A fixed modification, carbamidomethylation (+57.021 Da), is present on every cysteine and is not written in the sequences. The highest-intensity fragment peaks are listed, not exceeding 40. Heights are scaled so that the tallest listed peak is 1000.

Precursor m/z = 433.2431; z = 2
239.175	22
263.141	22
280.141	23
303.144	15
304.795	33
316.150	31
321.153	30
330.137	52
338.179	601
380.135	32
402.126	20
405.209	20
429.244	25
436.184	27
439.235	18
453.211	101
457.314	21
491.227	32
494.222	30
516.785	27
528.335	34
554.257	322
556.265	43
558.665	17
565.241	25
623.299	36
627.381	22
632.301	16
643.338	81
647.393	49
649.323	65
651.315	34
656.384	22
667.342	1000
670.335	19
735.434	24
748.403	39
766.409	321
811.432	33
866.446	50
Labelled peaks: 338.18 is y(2) +YR, 453.21 is y(3) +D, 554.26 is y(4) +T, 667.34 is y(5) +L, 766.41 is y(6) +V, 321.15 is y(2)-NH3, 436.18 is y(3)-NH3, 748.40 is y(6)-H2O
Best candidate: VVLTDYR - 0.99
Molecular formula: C39H64N10O12; Precursor error: +1.3 ppm; Intensity explained: 71%

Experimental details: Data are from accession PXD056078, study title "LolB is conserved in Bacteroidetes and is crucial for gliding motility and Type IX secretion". The sample under study is from Flavobacterium johnsoniae. Peptides were produced with trypsin as the protease. Which instrument? timsTOF Pro.